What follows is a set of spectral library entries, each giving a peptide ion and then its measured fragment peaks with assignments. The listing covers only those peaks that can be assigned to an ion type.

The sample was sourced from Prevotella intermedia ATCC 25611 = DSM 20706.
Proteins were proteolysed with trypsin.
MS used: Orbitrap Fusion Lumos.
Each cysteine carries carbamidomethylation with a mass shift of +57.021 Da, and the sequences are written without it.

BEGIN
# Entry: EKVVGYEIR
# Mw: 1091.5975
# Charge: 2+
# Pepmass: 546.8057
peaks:
- 84.081 [5] <imm(K-NH3)>
- 86.097 [7] <imm(L/I)>
- 136.076 [22] <imm(Y)>
- 175.120 [11] <y1>
- 240.136 [5] <b2-H2O>
- 241.120 [6] <b2-NH3>
- 258.147 [35] <b2>
- 357.216 [28] <b3>
- 456.285 [3] <b4>
- 637.335 [43] <y5>
- 736.404 [85] <y6>
- 835.473 [100] <y7>
END
Confidence in the match: probable, 95%

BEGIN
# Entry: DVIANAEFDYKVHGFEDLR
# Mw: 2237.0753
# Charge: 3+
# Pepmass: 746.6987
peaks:
- 136.075 [16] <imm(Y)>
- 175.119 [12] <y1>
- 185.128 [10] <int IA>
- 186.087 [16] <int AN>
- 187.107 [86] <a2>
- 215.102 [71] <b2>
- 288.203 [100] <y2>
- 299.171 [15] <int IAN>
- 328.186 [33] <b3>
- 632.328 [18] <y10++>
- 689.842 [12] <y11++>
- 736.363 [49] <y6>
- 754.376 [9] <y12-H2O++>
- 763.375 [32] <y12++>
- 827.895 [29] <y13++>
- 863.415 [32] <y14++>
- 873.421 [67] <y7>
- 911.923 [19] <y15-NH3++>
- 920.436 [55] <y15++>
- 947.441 [15] <y16-NH3++>
- 955.954 [93] <y16++>
- 972.489 [42] <y8>
- 1012.496 [21] <y17++>
- 1100.583 [21] <y9>
- 1263.646 [21] <y10>
- 1378.678 [13] <y11>
- 1525.746 [10] <y12>
END
Confidence in the match: confident, 99%

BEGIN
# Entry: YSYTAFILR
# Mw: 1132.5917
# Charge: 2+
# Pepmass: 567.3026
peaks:
- 120.080 [1] <imm(F)>
- 136.076 [100] <imm(Y)>
- 175.119 [9] <y1>
- 223.108 [32] <a2>
- 233.092 [4] <b2-H2O>
- 237.123 [5] <int YT-CO>
- 247.108 [3] <int YT-H2O>
- 251.103 [15] <b2>
- 265.118 [4] <int YT>
- 271.177 [3] <y2-NH3>
- 288.203 [4] <y2>
- 320.161 [2] <int TAF>
- 334.140 [3] <int SYT-H2O>
- 352.150 [1] <int SYT>
- 384.261 [1] <y3-NH3>
- 396.155 [4] <b3-H2O>
- 401.287 [5] <y3>
- 433.248 [2] <y7-H2O++>
- 548.356 [17] <y4>
- 619.393 [28] <y5>
- 720.440 [37] <y6>
- 865.492 [2] <y7-H2O>
- 883.503 [31] <y7>
- 884.506 [32] <y7 iso1>
- 952.524 [4] <y8-H2O>
- 953.527 [4] <y8-H2O iso1>
- 970.534 [22] <y8>
- 971.538 [25] <y8 iso1>
END
Confidence in the match: confident, 99%